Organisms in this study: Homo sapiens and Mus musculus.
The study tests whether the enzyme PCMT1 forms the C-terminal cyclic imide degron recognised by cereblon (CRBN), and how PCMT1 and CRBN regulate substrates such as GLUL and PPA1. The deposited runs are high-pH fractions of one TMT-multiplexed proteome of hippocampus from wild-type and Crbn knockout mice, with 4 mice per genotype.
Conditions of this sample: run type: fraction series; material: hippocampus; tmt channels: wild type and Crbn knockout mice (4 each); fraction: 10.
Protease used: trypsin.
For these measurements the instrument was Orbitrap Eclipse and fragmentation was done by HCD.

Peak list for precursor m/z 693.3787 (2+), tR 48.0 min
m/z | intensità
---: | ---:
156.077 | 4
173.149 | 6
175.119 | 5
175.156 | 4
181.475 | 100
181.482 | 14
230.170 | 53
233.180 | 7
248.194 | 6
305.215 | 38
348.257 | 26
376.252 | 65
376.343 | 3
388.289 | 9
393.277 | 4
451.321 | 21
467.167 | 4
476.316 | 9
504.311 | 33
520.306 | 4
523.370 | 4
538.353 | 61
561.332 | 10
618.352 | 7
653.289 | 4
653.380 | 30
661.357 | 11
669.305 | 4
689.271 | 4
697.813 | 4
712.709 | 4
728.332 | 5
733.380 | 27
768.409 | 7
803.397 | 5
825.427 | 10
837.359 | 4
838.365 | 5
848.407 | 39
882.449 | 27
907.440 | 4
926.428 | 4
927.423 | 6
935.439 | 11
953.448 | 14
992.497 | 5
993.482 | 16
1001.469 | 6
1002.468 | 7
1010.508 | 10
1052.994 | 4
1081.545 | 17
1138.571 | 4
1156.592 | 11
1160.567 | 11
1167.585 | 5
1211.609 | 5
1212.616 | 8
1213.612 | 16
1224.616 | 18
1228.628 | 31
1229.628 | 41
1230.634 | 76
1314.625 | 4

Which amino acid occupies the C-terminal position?
Lysine (K)

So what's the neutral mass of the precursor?
Computed: 1384.743 Da. Method: (m/z − 1.00728) × 2.

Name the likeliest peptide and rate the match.
(tmtpro)-AQGGDDSK(tmtpro) (secure)

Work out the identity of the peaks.
305.215,whole tag
348.257,a1
376.252,b1
451.321,y1
476.316,a2
504.311,b2
538.353,y2
561.332,b3
618.352,b4
653.380,y3
733.380,b5
768.409,y4
825.427,y5
848.407,b6
882.449,y6
907.440,a7
935.439,b7
992.497,y7-H2O
993.482,y7-NH3
1010.508,y7

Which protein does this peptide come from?
Sorbin and SH3 domain-containing protein 2 (Sorbs2, Q3UTJ2, Mus musculus), residues 386 to 393.

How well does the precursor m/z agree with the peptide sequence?
Calculation gives m/z 693.3795, hence an error of -1.1 ppm.